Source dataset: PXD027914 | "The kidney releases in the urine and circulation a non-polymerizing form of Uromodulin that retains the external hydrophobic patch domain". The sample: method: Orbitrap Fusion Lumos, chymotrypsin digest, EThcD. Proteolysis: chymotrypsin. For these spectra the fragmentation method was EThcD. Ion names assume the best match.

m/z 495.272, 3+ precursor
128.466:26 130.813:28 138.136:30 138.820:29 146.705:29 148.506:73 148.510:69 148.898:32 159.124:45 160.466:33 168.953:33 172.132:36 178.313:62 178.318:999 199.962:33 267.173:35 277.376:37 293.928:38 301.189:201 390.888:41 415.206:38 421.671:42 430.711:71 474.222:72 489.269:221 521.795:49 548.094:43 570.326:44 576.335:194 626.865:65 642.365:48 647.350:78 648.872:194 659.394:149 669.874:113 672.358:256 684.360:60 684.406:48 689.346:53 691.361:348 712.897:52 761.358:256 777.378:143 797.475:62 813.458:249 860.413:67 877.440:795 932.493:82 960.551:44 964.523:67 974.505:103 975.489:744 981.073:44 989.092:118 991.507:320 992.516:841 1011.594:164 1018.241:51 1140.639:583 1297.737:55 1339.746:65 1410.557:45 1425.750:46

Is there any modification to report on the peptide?
No, there is none to report.

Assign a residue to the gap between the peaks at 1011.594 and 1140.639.
Peak-to-peak difference 129.045; matches glutamate (E), residue mass 129.043.

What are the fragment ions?
- c10, 1140.639
- z5, 672.358
- c7, 813.458
- parent-H2O+++, 489.269
- c11++, 648.872
- c9, 1011.594
- z11++, 669.874
- z3, 474.222
- z11+H, 1339.746
- y8++, 521.795
- y10++, 642.365
- z9++, 570.326

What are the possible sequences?
EAQLTPRVVERW
Conf.: very high

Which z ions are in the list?
z3, z5, z9 and z11.

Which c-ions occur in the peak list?
c7, c9, c10 and c11.

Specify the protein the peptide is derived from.
Heparin cofactor 2 (SERPIND1, P05546), residues 370 to 381.

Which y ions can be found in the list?
y8 and y10.